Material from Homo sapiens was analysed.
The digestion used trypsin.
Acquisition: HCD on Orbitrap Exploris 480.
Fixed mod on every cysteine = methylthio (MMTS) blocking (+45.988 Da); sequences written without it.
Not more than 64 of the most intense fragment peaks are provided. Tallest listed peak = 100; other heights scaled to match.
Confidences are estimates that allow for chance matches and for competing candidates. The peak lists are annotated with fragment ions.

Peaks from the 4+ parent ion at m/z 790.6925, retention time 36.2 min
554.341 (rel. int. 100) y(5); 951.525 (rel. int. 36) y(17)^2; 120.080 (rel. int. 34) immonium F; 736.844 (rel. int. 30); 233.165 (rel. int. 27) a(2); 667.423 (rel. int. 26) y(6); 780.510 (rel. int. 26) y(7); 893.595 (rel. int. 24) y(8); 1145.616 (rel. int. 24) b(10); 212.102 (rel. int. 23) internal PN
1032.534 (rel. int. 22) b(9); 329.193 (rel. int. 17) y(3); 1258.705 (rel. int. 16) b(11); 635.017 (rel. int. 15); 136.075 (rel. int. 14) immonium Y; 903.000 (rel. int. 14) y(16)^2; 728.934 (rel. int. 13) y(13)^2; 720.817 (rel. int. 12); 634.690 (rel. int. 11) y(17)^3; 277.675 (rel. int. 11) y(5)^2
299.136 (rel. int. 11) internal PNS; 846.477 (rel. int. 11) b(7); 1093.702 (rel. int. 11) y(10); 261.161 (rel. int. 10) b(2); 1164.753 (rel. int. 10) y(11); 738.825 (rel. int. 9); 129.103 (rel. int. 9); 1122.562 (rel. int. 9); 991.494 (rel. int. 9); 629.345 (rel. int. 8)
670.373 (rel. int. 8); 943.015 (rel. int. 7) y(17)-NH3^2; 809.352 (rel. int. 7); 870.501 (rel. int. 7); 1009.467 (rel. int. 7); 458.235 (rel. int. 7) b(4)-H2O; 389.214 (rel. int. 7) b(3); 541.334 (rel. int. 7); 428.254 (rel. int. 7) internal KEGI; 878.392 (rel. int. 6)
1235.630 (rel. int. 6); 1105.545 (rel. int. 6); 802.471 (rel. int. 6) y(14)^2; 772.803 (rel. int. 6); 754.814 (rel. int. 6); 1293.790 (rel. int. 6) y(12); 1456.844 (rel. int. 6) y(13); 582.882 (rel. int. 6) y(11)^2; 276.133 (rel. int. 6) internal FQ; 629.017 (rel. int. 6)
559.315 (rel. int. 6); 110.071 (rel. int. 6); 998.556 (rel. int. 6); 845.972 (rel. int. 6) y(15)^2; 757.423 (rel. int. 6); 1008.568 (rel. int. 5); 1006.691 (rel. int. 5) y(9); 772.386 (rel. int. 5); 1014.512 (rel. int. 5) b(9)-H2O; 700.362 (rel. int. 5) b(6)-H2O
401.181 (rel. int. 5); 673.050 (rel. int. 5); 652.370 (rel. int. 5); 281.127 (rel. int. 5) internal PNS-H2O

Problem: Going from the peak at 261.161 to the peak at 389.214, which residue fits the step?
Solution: With a residue mass of 128.059, glutamine (Q) matches the gap of 128.053.

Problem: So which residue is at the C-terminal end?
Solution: Arginine, R.

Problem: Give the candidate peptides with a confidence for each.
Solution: LFQSIEKEGILPNSFYEASIILIPKPGR
Probability: 99%
Next best: none